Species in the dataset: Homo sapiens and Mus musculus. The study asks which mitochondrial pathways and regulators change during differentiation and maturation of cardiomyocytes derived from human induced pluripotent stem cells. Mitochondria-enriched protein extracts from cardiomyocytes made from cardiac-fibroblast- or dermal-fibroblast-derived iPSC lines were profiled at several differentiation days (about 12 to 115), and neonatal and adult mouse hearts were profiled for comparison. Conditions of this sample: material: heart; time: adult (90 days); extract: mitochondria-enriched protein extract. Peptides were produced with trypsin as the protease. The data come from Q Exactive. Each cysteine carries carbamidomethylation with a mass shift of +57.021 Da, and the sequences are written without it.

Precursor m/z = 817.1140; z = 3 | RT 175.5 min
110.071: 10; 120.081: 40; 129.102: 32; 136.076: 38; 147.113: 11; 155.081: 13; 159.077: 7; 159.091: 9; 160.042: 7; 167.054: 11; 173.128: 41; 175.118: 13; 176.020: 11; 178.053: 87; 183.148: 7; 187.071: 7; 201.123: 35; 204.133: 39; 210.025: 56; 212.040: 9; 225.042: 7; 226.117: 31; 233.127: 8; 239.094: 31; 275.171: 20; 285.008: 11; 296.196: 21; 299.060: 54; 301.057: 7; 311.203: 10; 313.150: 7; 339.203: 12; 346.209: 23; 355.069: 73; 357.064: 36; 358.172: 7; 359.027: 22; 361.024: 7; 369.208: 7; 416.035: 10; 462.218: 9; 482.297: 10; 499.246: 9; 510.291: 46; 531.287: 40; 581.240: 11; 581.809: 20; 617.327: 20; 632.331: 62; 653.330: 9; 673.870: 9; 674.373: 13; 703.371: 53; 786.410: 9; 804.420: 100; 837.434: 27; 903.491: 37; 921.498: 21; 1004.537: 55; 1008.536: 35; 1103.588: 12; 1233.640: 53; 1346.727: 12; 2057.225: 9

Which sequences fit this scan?
LEGPLPASGVSPGAIVTVTATGQAAGK
Probability correct: 99%

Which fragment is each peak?
129.10 [y1-H2O], 147.11 [y1], 155.08 [internal-GP], 159.08 [internal-AS], 173.13 [internal-VT-CO], 187.07 [internal-EG], 201.12 [internal-VT], 204.13 [y2], 226.12 [internal-PGA], 275.17 [y3], 313.15 [internal-PASG], 339.20 [internal-PGAI], 346.21 [y4], 358.17 [internal-ATGQ], 482.30 [a5], 510.29 [b5], 531.29 [y6], 632.33 [y7], 703.37 [y8], 786.41 [y9-H2O], 804.42 [y9], 903.49 [y10], 921.50 [b10], 1004.54 [y11], 1008.54 [b11], 1103.59 [y12], 1233.64 [b14], 1346.73 [b15]

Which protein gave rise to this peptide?
Iron-sulfur cluster assembly factor IBA57, mitochondrial (Iba57, Q8CAK1, Mus musculus), residues 285 to 311.

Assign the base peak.
The peak at m/z 804.420 is y9: the last 9 residues (TATGQAAGK), charge 1+.

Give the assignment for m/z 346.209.
m/z 346.209 = y4; the last 4 residues (AAGK), charge 1+.